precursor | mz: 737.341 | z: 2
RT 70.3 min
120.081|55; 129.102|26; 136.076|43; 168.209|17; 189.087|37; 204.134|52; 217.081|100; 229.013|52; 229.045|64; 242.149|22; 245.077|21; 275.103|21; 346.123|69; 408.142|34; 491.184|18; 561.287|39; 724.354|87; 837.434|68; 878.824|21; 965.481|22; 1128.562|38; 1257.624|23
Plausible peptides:
  TDEYQLYEDIGK (99%)
Modified residues: none
Chemical formula: C65H96N14O25
Measured neutral mass: 1472.667 Da
Residues whose order the peaks leave open: T1-D2, E8-I10, G11-K12
Fragment annotation: 217.081 is b(2), 724.354 is y(6), 346.123 is b(3), 837.434 is y(7), 204.134 is y(2), 136.076 is immonium Y, 561.287 is y(5), 1128.562 is y(9), 189.087 is a(2), 408.142 is internal DEY, 129.102 is y(1)-H2O, 242.149 is internal QL, 965.481 is y(8), 245.077 is internal DE

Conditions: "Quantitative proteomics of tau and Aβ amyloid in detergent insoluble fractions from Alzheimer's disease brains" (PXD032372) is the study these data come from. The sample material stems from Homo sapiens. Experimental condition: material: frontal cortex; clinical group: Alzheimer's disease. The proteins were cleaved with trypsin. Acquisition: HCD on Orbitrap Eclipse.